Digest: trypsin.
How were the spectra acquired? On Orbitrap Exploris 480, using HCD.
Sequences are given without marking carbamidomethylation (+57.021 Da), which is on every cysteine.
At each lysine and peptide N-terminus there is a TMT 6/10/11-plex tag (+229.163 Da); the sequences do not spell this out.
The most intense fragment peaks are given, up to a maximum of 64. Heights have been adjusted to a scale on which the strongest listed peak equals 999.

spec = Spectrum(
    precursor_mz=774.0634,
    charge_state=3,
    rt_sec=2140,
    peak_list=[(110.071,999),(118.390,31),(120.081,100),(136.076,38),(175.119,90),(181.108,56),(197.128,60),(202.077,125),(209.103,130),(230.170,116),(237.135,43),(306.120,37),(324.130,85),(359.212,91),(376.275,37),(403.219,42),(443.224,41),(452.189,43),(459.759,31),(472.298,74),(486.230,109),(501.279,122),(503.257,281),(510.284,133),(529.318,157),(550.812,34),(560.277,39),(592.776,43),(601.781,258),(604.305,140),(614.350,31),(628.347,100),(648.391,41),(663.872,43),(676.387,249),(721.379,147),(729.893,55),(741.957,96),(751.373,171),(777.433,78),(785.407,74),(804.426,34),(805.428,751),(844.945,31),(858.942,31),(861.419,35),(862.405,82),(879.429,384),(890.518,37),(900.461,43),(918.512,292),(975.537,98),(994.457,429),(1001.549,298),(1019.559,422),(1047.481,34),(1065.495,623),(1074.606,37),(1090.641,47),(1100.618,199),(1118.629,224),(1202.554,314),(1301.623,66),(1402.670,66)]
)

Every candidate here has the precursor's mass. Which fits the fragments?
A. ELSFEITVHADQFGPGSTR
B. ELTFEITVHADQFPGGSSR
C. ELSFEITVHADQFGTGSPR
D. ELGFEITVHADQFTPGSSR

ELGFEITVHADQFTPGSSR (D).

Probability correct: 99%
Fragment assignments: 175.119 is y1; 503.257 is y5; 604.305 is y6; 751.373 is y7; 879.429 is y8; 994.457 is y9; 1065.495 is y10; 1202.554 is y11; 601.781 is y11^2+; 1301.623 is y12; 1402.670 is y13; 359.212 is b1; 472.298 is b2; 529.318 is b3; 676.387 is b4; 805.428 is b5; 918.512 is b6; 1019.559 is b7; 1118.629 is b8; 628.347 is b9^2+; 663.872 is b10^2+; 721.379 is b11^2+; 785.407 is b12^2+; 858.942 is b13^2+; 486.230 is y5-NH3; 861.419 is y8-H2O; 862.405 is y8-NH3; 1047.481 is y10-H2O; 592.776 is y11-H2O^2+; 1001.549 is b7-H2O; 1100.618 is b8-H2O; 900.461 is b14-H2O^2+; 648.391 is a4; 777.433 is a5; 890.518 is a6; 1090.641 is a8; 181.108 is int. HA-CO; 209.103 is int. HA; 237.135 is int. VH; 324.130 is int. HAD; 452.189 is int. HADQ; 110.071 is immonium H; 120.081 is immonium F; 230.170 is cleaved tag